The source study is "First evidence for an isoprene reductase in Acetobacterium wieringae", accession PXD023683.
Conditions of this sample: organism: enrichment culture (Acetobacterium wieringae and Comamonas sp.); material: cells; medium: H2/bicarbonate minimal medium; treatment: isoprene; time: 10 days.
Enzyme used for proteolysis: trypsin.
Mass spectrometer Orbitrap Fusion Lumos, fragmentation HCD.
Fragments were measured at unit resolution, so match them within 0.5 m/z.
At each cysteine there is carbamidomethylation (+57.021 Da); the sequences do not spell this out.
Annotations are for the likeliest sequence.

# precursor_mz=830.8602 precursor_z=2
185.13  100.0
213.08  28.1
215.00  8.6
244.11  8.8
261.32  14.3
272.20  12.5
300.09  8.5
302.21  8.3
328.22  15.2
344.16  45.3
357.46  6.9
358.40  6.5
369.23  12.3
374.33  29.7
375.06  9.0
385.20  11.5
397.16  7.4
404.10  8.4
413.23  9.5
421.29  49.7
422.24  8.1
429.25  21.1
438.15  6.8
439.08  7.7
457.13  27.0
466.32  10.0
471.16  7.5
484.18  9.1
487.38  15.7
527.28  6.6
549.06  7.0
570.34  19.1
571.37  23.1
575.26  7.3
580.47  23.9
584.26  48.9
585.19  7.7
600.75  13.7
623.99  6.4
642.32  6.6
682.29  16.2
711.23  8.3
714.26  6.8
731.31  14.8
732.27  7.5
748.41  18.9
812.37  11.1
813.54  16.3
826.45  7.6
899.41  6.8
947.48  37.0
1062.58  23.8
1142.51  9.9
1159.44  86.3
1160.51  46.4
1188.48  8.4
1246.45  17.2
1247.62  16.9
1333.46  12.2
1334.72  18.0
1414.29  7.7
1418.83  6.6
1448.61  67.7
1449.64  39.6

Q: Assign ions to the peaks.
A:
185.13: a(2)
213.08: b(2)
244.11: y(2)-NH3
261.32: y(2)
300.09: a(3)
328.22: b(3)
397.16: b(4)-H2O
404.10: y(3)-NH3
421.29: y(3)
422.24: y(3) M+1
484.18: b(5)-H2O
571.37: a(6)
580.47: y(9) 2+
584.26: y(4)
585.19: y(4) M+1
623.99: y(10) 2+
731.31: y(5)
732.27: y(5) M+1
947.48: y(7)
1062.58: y(8)
1142.51: y(9)-NH3
1159.44: y(9)
1160.51: y(9) M+1
1246.45: y(10)
1247.62: y(10) M+1
1333.46: y(11)
1448.61: y(12)
1449.64: y(12) M+1

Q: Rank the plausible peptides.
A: LVDSSPDSEFYCNK - 99%

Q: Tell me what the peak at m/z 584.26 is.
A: m/z 584.26 = y(4); the last 4 residues (YCNK), charge 1+.

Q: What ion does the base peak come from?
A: Peak at m/z 185.13, assigned a(2): the first 2 residues (LV), charge 1+, minus CO.

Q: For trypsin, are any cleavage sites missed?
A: None present.